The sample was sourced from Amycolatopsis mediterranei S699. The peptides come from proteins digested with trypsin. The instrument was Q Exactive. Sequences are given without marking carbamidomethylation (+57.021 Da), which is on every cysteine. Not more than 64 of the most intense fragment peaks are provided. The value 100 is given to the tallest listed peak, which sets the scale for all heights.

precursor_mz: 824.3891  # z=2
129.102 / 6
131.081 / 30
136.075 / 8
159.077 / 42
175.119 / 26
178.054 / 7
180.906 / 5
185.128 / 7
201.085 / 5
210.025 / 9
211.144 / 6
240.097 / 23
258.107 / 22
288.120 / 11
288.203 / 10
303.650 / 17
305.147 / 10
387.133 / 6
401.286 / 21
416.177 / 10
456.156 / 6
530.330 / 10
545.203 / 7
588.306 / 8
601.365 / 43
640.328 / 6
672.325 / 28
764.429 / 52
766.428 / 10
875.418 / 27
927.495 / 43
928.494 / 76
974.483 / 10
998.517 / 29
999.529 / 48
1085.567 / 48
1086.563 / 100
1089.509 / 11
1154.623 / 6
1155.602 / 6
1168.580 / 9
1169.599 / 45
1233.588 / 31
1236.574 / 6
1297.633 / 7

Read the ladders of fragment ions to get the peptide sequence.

The precursor sits at m/z 824.3891 with charge 2+, so the neutral mass is 1646.764 Da.

y ladder from the C-terminus, baseline water + proton = 19.018:
y1 175.119: +156.101 = R
y2 288.203: +113.084 = L/I
y3 401.286: +113.083 = L/I
y4 530.330: +129.044 = E
y5 601.365: +71.035 = A
y6 764.429: +163.064 = Y
y7 927.495: +163.066 = Y
y9 1085.567: +158.072 = a gap that may be A + S, or G + T (this step gives no order)
Intact peptide (MH+) less the final y ion: 562.20 = a stretch that the mass alone does not identify

Here is the b series, read from the N-terminus and starting from a proton (1.007):
b2 159.077: +158.070 = a gap that may be A + S, or G + T (this step gives no order)
b3 288.120: +129.043 = E
b4 416.177: +128.057 = Q

b 416.177 plus y 1085.567 differs from the neutral mass plus two protons by 147.03 = M(+15.99)

Reading, N- to C-terminus: [158.070 Da]EQM(ox)[158.072 Da]YYAELLR (unresolved stretches are given as masses). Leu and Ile weigh the same, so both are written L.

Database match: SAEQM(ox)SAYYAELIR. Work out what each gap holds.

Gap 158.070 -> SA (158.069)
Gap 158.072 -> SA (158.069)
The peptide's calculated mass is 1646.761 Da.

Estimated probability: 99%
Annotation:
y(6): 764.429
y(9): 1085.567
y(7): 927.495
y(5): 601.365
b(2): 159.077
a(2): 131.081
y(11)-NH3^2+: 672.325
y(1): 175.119
int. EQ-H2O: 240.097
int. EQ: 258.107
y(3): 401.286
b(3): 288.120
y(2): 288.203
b(4): 416.177
y(4): 530.330
immonium Y: 136.075
b(5)-H2O: 545.203
int. AE: 201.085